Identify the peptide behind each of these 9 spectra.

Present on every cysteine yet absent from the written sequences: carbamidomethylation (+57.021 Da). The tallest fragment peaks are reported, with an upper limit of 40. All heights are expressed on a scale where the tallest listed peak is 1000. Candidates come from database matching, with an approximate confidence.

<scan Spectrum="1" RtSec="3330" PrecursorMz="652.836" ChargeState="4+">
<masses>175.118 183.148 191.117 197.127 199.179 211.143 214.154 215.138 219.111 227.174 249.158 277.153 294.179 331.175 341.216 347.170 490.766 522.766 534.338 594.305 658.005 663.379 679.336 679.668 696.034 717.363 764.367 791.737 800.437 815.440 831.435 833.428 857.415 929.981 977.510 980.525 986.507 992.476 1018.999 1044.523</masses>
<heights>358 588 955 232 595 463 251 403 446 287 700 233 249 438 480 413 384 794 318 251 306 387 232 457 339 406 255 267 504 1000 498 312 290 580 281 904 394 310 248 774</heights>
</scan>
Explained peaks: 175.118 = y1, 534.338 = y4, 663.379 = y5, 800.437 = y6, 1044.523 = y8, 522.766 = y8²⁺, 679.336 = y16³⁺, 219.111 = b2, 347.170 = b3, 831.435 = b14²⁺, 980.525 = y8-CH4SO, 490.766 = y8-CH4SO²⁺, 717.363 = b12-H2O²⁺, 191.117 = a2, 341.216 = int(LIN), 679.668 = y16³⁺ 13C
Best candidate: AFQLINEQHLEQLPM(+15.99)HEFLVR (probable, 90%)
Modified residues: oxidation on M15
Monoisotopic mass: 2607.3268 Da
Explained intensity: 47%
Observed mass: 2607.315 Da

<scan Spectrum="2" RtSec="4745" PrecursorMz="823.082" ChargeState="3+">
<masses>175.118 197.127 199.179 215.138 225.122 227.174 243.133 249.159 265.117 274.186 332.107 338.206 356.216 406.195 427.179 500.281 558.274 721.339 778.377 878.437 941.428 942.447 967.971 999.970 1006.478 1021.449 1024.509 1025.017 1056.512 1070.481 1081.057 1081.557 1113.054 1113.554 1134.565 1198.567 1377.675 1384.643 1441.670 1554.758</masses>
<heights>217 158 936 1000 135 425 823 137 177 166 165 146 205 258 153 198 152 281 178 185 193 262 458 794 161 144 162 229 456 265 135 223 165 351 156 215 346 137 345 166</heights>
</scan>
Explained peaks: 175.118 = y1, 274.186 = y2, 778.377 = y6, 941.428 = y7, 1070.481 = y8, 1198.567 = y9, 1384.643 = y10, 1441.670 = y11, 721.339 = y11²⁺, 1554.758 = y12, 999.970 = y16²⁺, 1056.512 = y17²⁺, 1113.054 = y18²⁺, 243.133 = b2, 356.216 = b3, 1006.478 = y8-CH4SO, 1134.565 = y9-CH4SO, 1377.675 = y11-CH4SO, 967.971 = y16-CH4SO²⁺, 1024.509 = y17-CH4SO²⁺, 1081.057 = y18-CH4SO²⁺, 225.122 = b2-H2O, 338.206 = b3-H2O, 215.138 = a2, 199.179 = int(LL-CO), 227.174 = int(LL), 332.107 = int(DES), 1025.017 = y17-CH4SO²⁺ 13C, 1081.557 = y18-CH4SO²⁺ 13C, 1113.554 = y18²⁺ 13C
Best candidate: ELLIDESLIGWKEYEM(+15.99)EVVR (confident, 99%)
Modified residues: oxidation on M16
Monoisotopic mass: 2466.2352 Da
Explained intensity: 84%
Observed mass: 2466.224 Da

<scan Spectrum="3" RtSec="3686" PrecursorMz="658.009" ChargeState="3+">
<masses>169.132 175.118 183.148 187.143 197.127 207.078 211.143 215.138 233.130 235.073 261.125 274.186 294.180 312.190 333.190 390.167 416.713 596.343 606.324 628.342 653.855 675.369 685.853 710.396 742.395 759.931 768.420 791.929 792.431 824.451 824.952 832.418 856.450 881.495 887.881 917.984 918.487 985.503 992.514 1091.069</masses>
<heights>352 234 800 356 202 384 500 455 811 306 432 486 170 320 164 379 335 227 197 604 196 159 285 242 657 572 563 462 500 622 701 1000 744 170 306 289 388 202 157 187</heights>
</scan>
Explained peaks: 175.118 = y1, 274.186 = y2, 628.342 = y10²⁺, 685.853 = y11²⁺, 742.395 = y12²⁺, 791.929 = y13²⁺, 856.450 = y14²⁺, 261.125 = b2, 390.167 = b3, 596.343 = y10-CH4SO²⁺, 653.855 = y11-CH4SO²⁺, 710.396 = y12-CH4SO²⁺, 759.931 = y13-CH4SO²⁺, 824.451 = y14-CH4SO²⁺, 197.127 = b2-CH4SO, 233.130 = a2, 792.431 = y13²⁺ 13C, 824.952 = y14-CH4SO²⁺ 13C
Best candidate: M(+15.99)LEVLDIPREM(+15.99)LPEVR (probable, 90%)
Modified residues: oxidation on M1 and oxidation on M11
Monoisotopic mass: 1971.0169 Da
Explained intensity: 52%
Observed mass: 1971.005 Da

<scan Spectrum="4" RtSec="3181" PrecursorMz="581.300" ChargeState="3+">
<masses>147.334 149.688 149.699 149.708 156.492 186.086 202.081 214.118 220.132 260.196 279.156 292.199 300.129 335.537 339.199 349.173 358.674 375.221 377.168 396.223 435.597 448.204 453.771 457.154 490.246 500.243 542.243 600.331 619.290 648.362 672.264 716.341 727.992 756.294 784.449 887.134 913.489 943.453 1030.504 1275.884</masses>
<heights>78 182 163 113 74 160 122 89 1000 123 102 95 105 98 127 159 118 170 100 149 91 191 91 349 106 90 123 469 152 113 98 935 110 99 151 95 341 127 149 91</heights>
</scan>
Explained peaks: 260.196 = y2, 375.221 = y3, 490.246 = y4, 619.290 = y5, 716.341 = y6, 358.674 = y6²⁺, 1030.504 = y9, 186.086 = b2, 300.129 = b3, 500.243 = b5, 457.154 = int(PEDD)
Best candidate: GQNVTVISNLPEDDIK (confident, 99%)
Modified residues: none
Monoisotopic mass: 1740.8894 Da
Explained intensity: 34%
Observed mass: 1740.878 Da

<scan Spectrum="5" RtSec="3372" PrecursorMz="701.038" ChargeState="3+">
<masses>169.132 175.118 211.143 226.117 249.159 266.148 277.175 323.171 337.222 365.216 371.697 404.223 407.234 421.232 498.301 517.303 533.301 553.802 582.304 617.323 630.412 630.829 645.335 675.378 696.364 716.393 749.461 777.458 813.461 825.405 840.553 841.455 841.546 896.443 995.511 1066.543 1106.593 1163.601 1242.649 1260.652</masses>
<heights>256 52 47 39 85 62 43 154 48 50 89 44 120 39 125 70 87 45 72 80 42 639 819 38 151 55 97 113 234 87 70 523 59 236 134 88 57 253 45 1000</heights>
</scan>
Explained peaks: 175.118 = y1, 533.301 = y5, 696.364 = y6, 825.405 = y7, 896.443 = y8, 995.511 = y9, 1066.543 = y10, 1163.601 = y11, 582.304 = y11²⁺, 1260.652 = y12, 630.829 = y12²⁺, 498.301 = b4, 645.335 = b5, 323.171 = b5²⁺, 371.697 = b6²⁺, 841.455 = b7, 421.232 = b7²⁺, 1106.593 = b10, 553.802 = b10²⁺, 1242.649 = y12-H2O, 777.458 = b7-CH4SO, 813.461 = a7, 266.148 = int(PPA), 365.216 = int(VPPA)
Best candidate: LRDLM(+15.99)PVPPAVAEYSTGLR (confident, 99%)
Modified residues: oxidation on M5
Monoisotopic mass: 2100.1038 Da
Explained intensity: 81%
Observed mass: 2100.092 Da

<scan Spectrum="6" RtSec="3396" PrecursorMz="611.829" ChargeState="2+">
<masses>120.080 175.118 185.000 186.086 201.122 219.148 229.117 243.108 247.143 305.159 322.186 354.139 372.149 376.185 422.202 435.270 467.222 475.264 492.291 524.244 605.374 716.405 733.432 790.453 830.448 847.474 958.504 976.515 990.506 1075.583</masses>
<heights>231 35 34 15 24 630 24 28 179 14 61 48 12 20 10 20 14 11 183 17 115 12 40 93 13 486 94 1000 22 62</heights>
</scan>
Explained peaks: 175.118 = y1, 322.186 = y2, 435.270 = y3, 492.291 = y4, 605.374 = y5, 733.432 = y6, 790.453 = y7, 847.474 = y8, 976.515 = y9, 1075.583 = y10, 247.143 = b2, 376.185 = b3, 305.159 = y2-NH3, 475.264 = y4-NH3, 716.405 = y6-NH3, 830.448 = y8-NH3, 958.504 = y9-H2O, 219.148 = a2, 186.086 = int(GQ), 201.122 = int(VE-CO), 229.117 = int(VE), 243.108 = int(GGQ), 372.149 = int(EGGQ), 120.080 = immonium F
Best candidate: FVEGGQLGIFR (confident, 99%)
Modified residues: none
Monoisotopic mass: 1221.6506 Da
Explained intensity: 96%
Observed mass: 1221.643 Da

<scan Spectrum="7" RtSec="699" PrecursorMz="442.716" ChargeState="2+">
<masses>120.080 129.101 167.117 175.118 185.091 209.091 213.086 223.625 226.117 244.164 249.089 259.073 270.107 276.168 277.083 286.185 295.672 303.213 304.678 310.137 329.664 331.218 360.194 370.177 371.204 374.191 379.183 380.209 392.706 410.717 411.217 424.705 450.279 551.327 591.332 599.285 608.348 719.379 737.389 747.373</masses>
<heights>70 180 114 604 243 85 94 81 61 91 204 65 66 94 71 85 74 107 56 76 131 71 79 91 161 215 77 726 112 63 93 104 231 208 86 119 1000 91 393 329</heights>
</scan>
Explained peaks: 175.118 = y1, 303.213 = y2, 450.279 = y3, 551.327 = y4, 276.168 = y4²⁺, 608.348 = y5, 304.678 = y5²⁺, 737.389 = y6, 277.083 = b2, 286.185 = y2-NH3, 295.672 = y5-H2O²⁺, 719.379 = y6-H2O, 360.194 = y6-H2O²⁺, 213.086 = b2-CH4SO, 259.073 = b2-H2O, 270.107 = b3-CH4SO, 249.089 = a2, 410.717 = prec-CH4SO²⁺, 120.080 = immonium F
Best candidate: M(+15.99)EGTFKR (confident, 99%)
Modified residues: oxidation on M1
Monoisotopic mass: 883.4222 Da
Explained intensity: 53%
Observed mass: 883.417 Da

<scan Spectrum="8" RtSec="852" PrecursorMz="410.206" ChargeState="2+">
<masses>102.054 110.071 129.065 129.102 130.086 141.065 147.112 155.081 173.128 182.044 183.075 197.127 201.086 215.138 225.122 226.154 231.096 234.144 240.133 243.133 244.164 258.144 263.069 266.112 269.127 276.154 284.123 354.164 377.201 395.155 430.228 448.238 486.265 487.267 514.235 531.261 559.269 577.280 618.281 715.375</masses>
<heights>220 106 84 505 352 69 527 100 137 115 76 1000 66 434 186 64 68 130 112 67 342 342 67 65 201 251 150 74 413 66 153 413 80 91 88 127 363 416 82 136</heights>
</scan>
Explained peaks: 147.112 = y1, 276.154 = y2, 377.201 = y3, 448.238 = y4, 577.280 = y5, 243.133 = b2, 129.102 = y1-H2O, 130.086 = y1-NH3, 258.144 = y2-H2O, 430.228 = y4-H2O, 559.269 = y5-H2O, 225.122 = b2-H2O, 354.164 = b3-H2O, 102.054 = a1, 215.138 = a2, 183.075 = int(EA-H2O), 201.086 = int(EA), 231.096 = int(TE)
Best candidate: ELEATEK (confident, 99%)
Modified residues: none
Monoisotopic mass: 818.4022 Da
Explained intensity: 59%
Observed mass: 818.397 Da

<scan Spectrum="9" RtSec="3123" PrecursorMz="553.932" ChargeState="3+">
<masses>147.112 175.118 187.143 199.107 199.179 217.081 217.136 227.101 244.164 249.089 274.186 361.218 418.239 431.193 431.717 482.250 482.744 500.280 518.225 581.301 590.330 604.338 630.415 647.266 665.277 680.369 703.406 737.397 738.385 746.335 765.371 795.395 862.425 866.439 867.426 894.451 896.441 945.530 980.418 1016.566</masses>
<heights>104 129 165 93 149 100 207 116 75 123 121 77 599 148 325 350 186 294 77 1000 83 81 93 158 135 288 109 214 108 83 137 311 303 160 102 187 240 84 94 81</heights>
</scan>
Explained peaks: 175.118 = y1, 361.218 = y3, 418.239 = y4, 581.301 = y5, 680.369 = y6, 795.395 = y7, 896.441 = y8, 249.089 = b2, 665.277 = b6, 980.418 = b9, 431.193 = b4-H2O, 518.225 = b5-H2O, 647.266 = b6-H2O, 746.335 = b7-H2O, 217.081 = int(SE)
Best candidate: M(+15.99)TSISEVTDVYGVSR (confident, 99%)
Modified residues: oxidation on M1
Monoisotopic mass: 1658.7822 Da
Explained intensity: 48%
Observed mass: 1658.774 Da

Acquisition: Proteolytic enzyme: trypsin. Acquired on Orbitrap Fusion Lumos with HCD.